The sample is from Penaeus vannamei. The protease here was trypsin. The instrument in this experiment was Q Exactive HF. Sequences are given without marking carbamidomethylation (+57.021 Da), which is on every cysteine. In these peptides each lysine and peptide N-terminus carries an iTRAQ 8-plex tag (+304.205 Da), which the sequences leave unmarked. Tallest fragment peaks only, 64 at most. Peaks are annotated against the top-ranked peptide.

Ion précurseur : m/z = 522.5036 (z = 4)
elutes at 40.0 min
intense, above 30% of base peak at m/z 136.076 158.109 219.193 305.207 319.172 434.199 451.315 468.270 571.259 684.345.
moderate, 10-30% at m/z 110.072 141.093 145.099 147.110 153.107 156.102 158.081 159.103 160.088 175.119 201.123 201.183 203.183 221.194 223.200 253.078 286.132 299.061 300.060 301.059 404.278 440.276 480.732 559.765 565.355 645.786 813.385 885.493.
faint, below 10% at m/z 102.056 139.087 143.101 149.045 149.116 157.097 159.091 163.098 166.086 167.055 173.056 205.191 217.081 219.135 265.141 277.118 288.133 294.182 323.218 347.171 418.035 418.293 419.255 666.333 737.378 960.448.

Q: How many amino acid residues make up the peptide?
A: Residue count: 16.

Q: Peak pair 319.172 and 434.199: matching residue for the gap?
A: With a residue mass of 115.027, asparagine (N) with deamidation matches the gap of 115.027.

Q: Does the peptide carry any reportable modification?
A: Yes; deamidation on N13.

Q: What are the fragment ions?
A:
175.119 → y1
319.172 → y3
160.088 → y3(2+)
434.199 → y4
571.259 → y5
286.132 → y5(2+)
813.385 → y7
960.448 → y8
480.732 → y8(2+)
559.765 → y10(2+)
645.786 → y12(2+)
468.270 → b1
684.345 → b3
666.333 → b3-18
440.276 → a1
173.056 → GD internal
217.081 → TD internal
277.118 → FE internal
102.056 → Imm-E
110.072 → Imm-H
136.076 → Imm-Y

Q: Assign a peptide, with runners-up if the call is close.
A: YTDLGDGTFELHN(+0.98)SGR, 99%

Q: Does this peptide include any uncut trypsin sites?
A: No missed sites.

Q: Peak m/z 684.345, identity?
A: The ion at m/z 684.345 is b3, corresponding to the first 3 residues (YTD), charge 1+.